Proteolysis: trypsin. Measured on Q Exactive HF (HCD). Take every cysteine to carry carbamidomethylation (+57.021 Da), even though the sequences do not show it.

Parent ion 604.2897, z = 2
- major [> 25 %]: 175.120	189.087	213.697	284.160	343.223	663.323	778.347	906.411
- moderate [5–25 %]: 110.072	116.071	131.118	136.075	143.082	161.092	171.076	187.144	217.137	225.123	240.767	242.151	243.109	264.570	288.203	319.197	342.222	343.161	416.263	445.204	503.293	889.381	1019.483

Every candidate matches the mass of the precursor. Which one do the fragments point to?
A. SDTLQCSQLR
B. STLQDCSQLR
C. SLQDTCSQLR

B
Per candidate, the matched b and y ions number 5 for A, 9 for B and 5 for C.

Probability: 99%
Peaks accounted for:
175.12: y1
288.20: y2
416.26: y3
503.29: y4
663.32: y5
778.35: y6
906.41: y7
1019.48: y8
189.09: b2
889.38: y7-NH3
445.20: y7-NH3^2+
171.08: b2-H2O
284.16: b3-H2O
161.09: a2
242.15: LQ internal